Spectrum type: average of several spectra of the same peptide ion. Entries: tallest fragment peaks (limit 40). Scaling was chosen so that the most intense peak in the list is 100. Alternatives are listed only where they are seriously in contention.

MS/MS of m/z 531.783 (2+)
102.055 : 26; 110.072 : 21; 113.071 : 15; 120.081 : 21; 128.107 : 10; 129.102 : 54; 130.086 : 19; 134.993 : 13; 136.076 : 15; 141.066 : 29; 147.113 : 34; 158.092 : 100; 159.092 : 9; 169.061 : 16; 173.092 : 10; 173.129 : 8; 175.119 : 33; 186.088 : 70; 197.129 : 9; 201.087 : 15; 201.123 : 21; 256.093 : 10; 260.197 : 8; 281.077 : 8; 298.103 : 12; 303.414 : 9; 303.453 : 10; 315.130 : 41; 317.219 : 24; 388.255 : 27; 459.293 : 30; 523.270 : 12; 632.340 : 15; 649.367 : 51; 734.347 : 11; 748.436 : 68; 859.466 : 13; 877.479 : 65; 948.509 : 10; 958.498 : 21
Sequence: NAEVW[+3.9949]AAGLK (confidence 0.99)
PTMs: oxidation to kynurenine on W5 | Source protein: Putative outer membrane porin protein NmpC (nmpC, P21420) | Location: 237-246
Annotated peaks:
| m/z | ion |
|---|---|
| 158.092 | a(2) |
| 186.088 | b(2) |
| 748.436 | y(7) |
| 877.479 | y(8) |
| 129.102 | y(1)-H2O |
| 649.367 | y(6) |
| 315.130 | b(3) |
| 147.113 | y(1) |
| 459.293 | y(5) |
| 388.255 | y(4) |
| 102.055 | imm(E) |
| 317.219 | y(3) |
| 130.086 | y(1)-NH3 |
| 169.061 | b(2)-NH3 |
| 632.340 | y(6)-NH3 |
| 201.087 | internal-AE |
| 859.466 | y(8)-H2O |
| 523.270 | parent-NH3++ |
| 298.103 | b(3)-NH3 |
| 948.509 | y(9) |
| 173.092 | internal-AE-CO |
| 159.092 | imm(W) |
| 260.197 | y(2) |

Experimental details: The sample was obtained from Escherichia coli. Fragmentation = HCD.